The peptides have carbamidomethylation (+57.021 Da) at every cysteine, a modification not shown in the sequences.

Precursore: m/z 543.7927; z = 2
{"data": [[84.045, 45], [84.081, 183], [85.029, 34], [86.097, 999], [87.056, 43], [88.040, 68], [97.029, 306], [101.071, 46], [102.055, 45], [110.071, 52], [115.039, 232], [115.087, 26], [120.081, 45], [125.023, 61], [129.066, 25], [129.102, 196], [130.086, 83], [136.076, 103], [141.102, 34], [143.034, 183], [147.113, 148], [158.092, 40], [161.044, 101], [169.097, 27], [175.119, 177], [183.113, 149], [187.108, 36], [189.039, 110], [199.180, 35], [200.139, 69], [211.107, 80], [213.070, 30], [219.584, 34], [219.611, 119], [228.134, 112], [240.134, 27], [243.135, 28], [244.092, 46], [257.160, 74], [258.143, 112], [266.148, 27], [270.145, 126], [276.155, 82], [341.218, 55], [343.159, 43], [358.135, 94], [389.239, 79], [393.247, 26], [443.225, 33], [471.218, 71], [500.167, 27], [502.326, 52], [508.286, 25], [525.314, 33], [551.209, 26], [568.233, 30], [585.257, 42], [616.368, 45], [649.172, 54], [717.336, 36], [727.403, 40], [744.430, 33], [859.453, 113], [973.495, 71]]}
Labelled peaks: y_1 (147.113), y_2 (276.155), y_3 (389.239), y_4 (502.326), y_5 (616.368), y_6 (744.430), y_7 (859.453), y_8 (973.495), b_2 (228.134), b_3 (343.159), b_4 (471.218), b_5 (585.257), y_1-18 (129.102), y_1-17 (130.086), y_2-18 (258.143), y_6-17 (727.403), b_2-17 (211.107), b_5-17 (568.233), a_2 (200.139), a_4 (443.225), internal-IE (243.135), internal-DQ (244.092), internal-NLI (341.218), internal-NDQ (358.135), imm(E-18) (84.045), imm(K-17) (84.081), imm(L/I) (86.097), imm(N) (87.056), imm(D) (88.040), imm(Q) (101.071), imm(E) (102.055)
Suggested sequence: LNDQNLIEK, 99%
Modified residues: none
Formula: C46H79N13O17
Backbone bonds with an ion: 8 of 8
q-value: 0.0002
Protein: Plasmodium RESA N-terminal domain-containing protein (PF3D7_0831400, C0H4Z7)
Location: 165-173
Species: Plasmodium falciparum

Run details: The material is from Plasmodium falciparum 3D7. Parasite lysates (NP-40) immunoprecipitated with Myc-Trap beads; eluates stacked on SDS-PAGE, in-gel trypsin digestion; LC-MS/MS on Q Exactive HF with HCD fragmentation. Sample details: genotype: episomal PfRbx1-myc expression; treatment: Myc-Trap immunoprecipitation; extract: anti-Myc immunoprecipitate eluate. The sample was digested using trypsin. Spectra were acquired by HCD fragmentation; the instrument was Q Exactive HF.